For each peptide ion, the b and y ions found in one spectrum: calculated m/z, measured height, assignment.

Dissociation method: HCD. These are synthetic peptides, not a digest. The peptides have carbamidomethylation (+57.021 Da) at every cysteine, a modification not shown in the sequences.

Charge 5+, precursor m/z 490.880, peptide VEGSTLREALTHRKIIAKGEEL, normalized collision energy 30
132.102 = 100 "y1"; 229.118 = 74 "b2"; 261.145 = 3 "y2"; 380.216 = 4 "y7++"; 431.926 = 8 "y11+++";
465.609 = 16 "y12+++"; 472.246 = 6 "b9++"; 503.303 = 13 "y13+++"; 526.982 = 12 "y14+++"; 569.997 = 4 "y15+++";
578.856 = 9 "y10++"; 622.030 = 27 "y16+++"; 646.341 = 35 "y6"; 647.385 = 51 "y11++"; 659.725 = 42 "y17+++";
687.736 = 22 "b19+++"; 693.408 = 55 "y18+++"; 697.909 = 79 "y12++"; 722.418 = 28 "y19+++"; 741.425 = 72 "y20+++";
754.451 = 23 "y13++"; 759.425 = 13 "y7"; 789.970 = 10 "y14++"

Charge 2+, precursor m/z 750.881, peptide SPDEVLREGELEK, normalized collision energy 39
147.113 = 98 "y1"; 185.092 = 54 "b2"; 276.155 = 38 "y2"; 300.119 = 64 "b3"; 389.239 = 17 "y3";
429.162 = 46 "b4"; 492.243 = 2 "b9++"; 528.230 = 23 "b5"; 556.765 = 3 "b10++"; 575.304 = 8 "y5";
601.325 = 11 "y10++"; 641.314 = 4 "b6"; 704.346 = 8 "y6"; 707.365 = 12 "y12++"; 797.415 = 21 "b7";
860.447 = 21 "y7"; 973.531 = 37 "y8"; 983.479 = 14 "b9"; 1072.600 = 32 "y9"; 1112.522 = 100 "b10";
1201.642 = 26 "y10"; 1225.606 = 14 "b11"; 1316.669 = 40 "y11"

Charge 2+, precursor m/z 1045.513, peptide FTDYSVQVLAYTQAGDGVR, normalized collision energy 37
175.119 = 40 "y1"; 249.123 = 15 "b2"; 331.209 = 100 "y3"; 364.150 = 26 "b3"; 803.401 = 21 "y8";
966.464 = 42 "y9"; 1037.501 = 56 "y10"; 1150.585 = 65 "y11"; 1249.654 = 18 "y12"; 1377.712 = 39 "y13";
1476.781 = 19 "y14"

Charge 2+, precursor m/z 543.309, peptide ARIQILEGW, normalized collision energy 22
205.097 = 47 "y1"; 228.146 = 2 "b2"; 262.119 = 86 "y2"; 341.230 = 2 "b3"; 348.232 = 2 "b6++";
391.161 = 19 "y3"; 412.753 = 5 "b7++"; 441.264 = 6 "b8++"; 469.288 = 11 "b4"; 504.245 = 17 "y4";
582.372 = 32 "b5"; 617.329 = 6 "y5"; 695.456 = 54 "b6"; 824.499 = 100 "b7"; 858.472 = 2 "y7";
881.520 = 58 "b8"

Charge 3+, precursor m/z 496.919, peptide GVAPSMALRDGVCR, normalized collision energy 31
157.097 = 31 "b2"; 175.119 = 4 "y1"; 228.134 = 7 "b3"; 325.187 = 1 "b4"; 335.150 = 1 "y2";
381.687 = 1 "y6++"; 434.218 = 1 "y3"; 438.229 = 2 "y7++"; 473.748 = 7 "y8++"; 491.239 = 10 "y4";
539.268 = 13 "y9++"; 582.784 = 48 "y10++"; 606.266 = 2 "y5"; 614.297 = 1 "b7"; 631.311 = 100 "y11++";
657.818 = 2 "b13++"; 666.829 = 61 "y12++"; 716.363 = 1 "y13++"; 727.381 = 1 "b8"; 998.509 = 1 "b10"

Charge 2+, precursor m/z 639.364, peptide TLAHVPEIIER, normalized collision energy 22
175.119 = 4 "y1"; 215.139 = 7 "b2"; 286.176 = 4 "b3"; 304.162 = 1 "y2"; 417.246 = 1 "y3";
423.235 = 28 "b4"; 496.780 = 35 "y8++"; 522.303 = 77 "b5"; 530.330 = 3 "y4"; 532.298 = 51 "y9++";
588.840 = 3 "y10++"; 659.372 = 1 "y5"; 748.399 = 2 "b7"; 756.425 = 100 "y6"; 855.493 = 22 "y7";
861.483 = 2 "b8"; 974.567 = 1 "b9"; 992.552 = 5 "y8"; 1063.589 = 5 "y9"; 1103.609 = 2 "b10"

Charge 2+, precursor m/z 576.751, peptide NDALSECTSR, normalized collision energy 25
175.119 = 2 "y1"; 230.077 = 45 "b2"; 262.151 = 3 "y2"; 301.114 = 67 "b3"; 363.199 = 3 "y3";
414.198 = 16 "b4"; 426.698 = 2 "y7++"; 462.216 = 2 "y8++"; 501.230 = 3 "b5"; 519.730 = 1 "y9++";
523.229 = 12 "y4"; 630.273 = 1 "b6"; 652.272 = 18 "y5"; 739.304 = 100 "y6"; 852.388 = 49 "y7";
923.425 = 27 "y8"; 1038.452 = 2 "y9"

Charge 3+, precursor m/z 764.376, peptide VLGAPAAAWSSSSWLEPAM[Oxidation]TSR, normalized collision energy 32
175.119 = 23 "y1"; 213.160 = 27 "b2"; 270.181 = 58 "b3"; 339.666 = 21 "y6++"; 581.271 = 10 "y5";
651.382 = 11 "b8"; 678.324 = 100 "y6"; 807.367 = 38 "y7"; 920.451 = 27 "y8"; 1454.658 = 17 "y13"

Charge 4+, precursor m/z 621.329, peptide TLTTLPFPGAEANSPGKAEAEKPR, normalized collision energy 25
175.119 = 2 "y1"; 215.139 = 18 "b2"; 316.187 = 7 "b3"; 329.186 = 6 "y9+++"; 417.234 = 4 "b4";
452.241 = 3 "y13+++"; 495.255 = 2 "y14+++"; 530.318 = 5 "b5"; 541.801 = 4 "y10++"; 570.292 = 67 "y17+++";
585.317 = 3 "y11++"; 619.315 = 7 "y18+++"; 627.371 = 2 "b6"; 651.666 = 100 "y19+++"; 677.857 = 5 "y13++";
689.360 = 26 "y20+++"; 723.043 = 2 "y21+++"; 742.379 = 6 "y14++"; 756.725 = 8 "y22+++"; 777.897 = 6 "y15++";
806.408 = 9 "y16++"; 854.934 = 57 "y17++"; 928.469 = 4 "y18++"; 976.995 = 27 "y19++"; 977.499 = 24 "b20++"

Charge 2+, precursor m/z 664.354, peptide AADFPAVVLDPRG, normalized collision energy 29
143.081 = 7 "b2"; 258.108 = 51 "b3"; 329.193 = 100 "y3"; 405.177 = 7 "b4"; 444.220 = 4 "y4";
462.269 = 19 "y9++"; 502.230 = 3 "b5"; 535.803 = 5 "y10++"; 557.304 = 7 "y5"; 573.267 = 3 "b6";
656.373 = 18 "y6"; 672.335 = 4 "b7"; 755.441 = 11 "y7"; 771.404 = 2 "b8"; 826.478 = 12 "y8";
884.488 = 1 "b9"; 923.531 = 72 "y9"; 999.515 = 1 "b10"; 1070.599 = 3 "y10"; 1185.626 = 3 "y11"

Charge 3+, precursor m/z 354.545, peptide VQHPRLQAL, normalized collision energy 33
132.102 = 100 "y1"; 183.100 = 5 "b3++"; 203.139 = 18 "y2"; 228.134 = 48 "b2"; 309.677 = 27 "b5++";
331.198 = 2 "y3"; 365.193 = 70 "b3"; 366.219 = 11 "b6++"; 417.751 = 4 "y7++"; 430.248 = 45 "b7++";
465.767 = 6 "b8++"; 600.383 = 3 "y5"; 618.347 = 11 "b5"; 697.436 = 78 "y6"; 731.431 = 17 "b6";
859.490 = 22 "b7"

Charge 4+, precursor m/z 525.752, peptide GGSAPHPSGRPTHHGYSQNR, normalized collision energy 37
115.050 = 7 "b2"; 175.119 = 6 "y1"; 202.082 = 18 "b3"; 273.119 = 1 "b4"; 289.162 = 1 "y2";
370.172 = 1 "b5"; 417.220 = 1 "y3"; 431.202 = 15 "y7++"; 499.575 = 2 "y13+++"; 499.731 = 1 "y8++";
504.252 = 9 "y4"; 531.926 = 29 "y14+++"; 577.612 = 13 "y15+++"; 598.781 = 3 "y10++"; 609.963 = 1 "y16+++";
620.302 = 3 "b13++"; 633.642 = 1 "y17+++"; 667.316 = 6 "y5"; 724.337 = 21 "y6"; 748.859 = 8 "y13++";
797.385 = 100 "y14++"; 861.396 = 3 "y7"; 865.915 = 4 "y15++"; 998.455 = 1 "y8"; 1196.556 = 3 "y10"

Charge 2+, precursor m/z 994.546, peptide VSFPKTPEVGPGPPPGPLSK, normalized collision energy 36
147.113 = 6 "y1"; 187.108 = 12 "b2"; 234.145 = 24 "y2"; 334.176 = 4 "b3"; 347.229 = 2 "y3";
431.229 = 3 "b4"; 444.282 = 25 "y4"; 501.303 = 15 "y5"; 559.324 = 11 "b5"; 598.356 = 52 "y6";
616.338 = 10 "y13++"; 660.372 = 30 "b6"; 664.864 = 7 "y14++"; 695.409 = 100 "y7"; 715.388 = 2 "y15++";
779.435 = 3 "y16++"; 792.461 = 89 "y8"; 827.962 = 6 "y17++"; 849.483 = 20 "y9"; 886.467 = 5 "b8";
946.536 = 42 "y10"; 985.535 = 6 "b9"; 1003.557 = 56 "y11"; 1042.557 = 3 "b10"; 1102.625 = 17 "y12";
1196.631 = 6 "b12"; 1231.668 = 4 "y13"; 1293.684 = 4 "b13"; 1328.721 = 58 "y14"; 1429.769 = 12 "y15";
1557.864 = 4 "y16"; 1654.916 = 5 "y17"